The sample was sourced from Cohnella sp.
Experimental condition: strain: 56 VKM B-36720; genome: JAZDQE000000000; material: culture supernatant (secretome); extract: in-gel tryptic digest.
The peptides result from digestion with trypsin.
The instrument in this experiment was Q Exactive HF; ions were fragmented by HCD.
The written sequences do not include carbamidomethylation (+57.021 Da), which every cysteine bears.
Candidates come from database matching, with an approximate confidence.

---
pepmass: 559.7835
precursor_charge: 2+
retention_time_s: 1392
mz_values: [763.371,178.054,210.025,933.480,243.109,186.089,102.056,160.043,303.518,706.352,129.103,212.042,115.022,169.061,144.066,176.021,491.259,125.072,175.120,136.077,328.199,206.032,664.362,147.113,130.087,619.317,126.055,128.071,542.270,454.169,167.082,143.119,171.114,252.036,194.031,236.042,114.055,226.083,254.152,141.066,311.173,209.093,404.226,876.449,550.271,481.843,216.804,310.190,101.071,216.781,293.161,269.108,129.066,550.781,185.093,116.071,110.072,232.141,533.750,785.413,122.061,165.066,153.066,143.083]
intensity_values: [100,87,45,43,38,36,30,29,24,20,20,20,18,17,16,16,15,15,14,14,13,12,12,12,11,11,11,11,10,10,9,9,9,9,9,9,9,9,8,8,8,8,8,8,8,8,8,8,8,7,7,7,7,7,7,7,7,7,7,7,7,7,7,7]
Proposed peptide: GQGIGSQSATGR [high]
Modifications: none | Chemical formula: C43H75N17O18 | Calculated mass: 1117.5476 Da | Matched intensity: 34% | Backbone bonds with an ion: 9 of 11 | Protein match: Pyruvate kinase (pyk, A0ABT6TFE9) | Protein positions: 478-489 | Observed mass: 1117.552 Da
Explained peaks: y1 = 175.120; y2 = 232.141; y4 = 404.226; y5 = 491.259; y6 = 619.317; y7 = 706.352; y8 = 763.371; y9 = 876.449; y10 = 933.480; b2 = 186.089; b3 = 243.109; b2-NH3 = 169.061; b3-NH3 = 226.083; prec-H2O 2+ = 550.781; immonium Q = 101.071